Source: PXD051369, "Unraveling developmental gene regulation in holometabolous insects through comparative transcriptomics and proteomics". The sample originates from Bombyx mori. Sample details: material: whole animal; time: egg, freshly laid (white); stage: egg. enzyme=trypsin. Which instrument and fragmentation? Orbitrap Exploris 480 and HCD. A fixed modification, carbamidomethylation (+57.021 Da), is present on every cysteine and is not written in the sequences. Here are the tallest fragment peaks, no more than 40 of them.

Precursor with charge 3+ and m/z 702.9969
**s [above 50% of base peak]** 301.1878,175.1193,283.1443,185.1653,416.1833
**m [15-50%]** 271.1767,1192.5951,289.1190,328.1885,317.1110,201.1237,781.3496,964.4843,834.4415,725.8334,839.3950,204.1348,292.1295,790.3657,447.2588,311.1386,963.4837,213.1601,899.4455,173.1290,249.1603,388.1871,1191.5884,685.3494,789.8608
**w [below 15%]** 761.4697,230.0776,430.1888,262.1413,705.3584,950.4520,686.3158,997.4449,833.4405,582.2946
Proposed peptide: LSNDVQGDDGRPAYGDGKDK
Chance of being right: 90%
Formula: C86H135N27O35; Theoretical neutral mass: 2105.9614 Da; Precursor error: +3.5 ppm; Explained intensity: 28%; Neutral mass: 2105.969 Da; Specificity: one end was not made by the enzyme
Marked peaks: 173.1290 [a2]; 201.1237 [b2]; 230.0776 [int(GDG)]; 262.1413 [y2]; 292.1295 [int(AYG)]; 317.1110 [int(SND)]; 430.1888 [b4]; 447.2588 [y4]; 582.2946 [y11^2+]; 725.8334 [y14^2+]; 781.3496 [y15-NH3^2+]; 789.8608 [y15^2+]; 790.3657 [y15^2+ isotope]; 839.3950 [y16^2+]; 950.4520 [y9]; 997.4449 [y19^2+]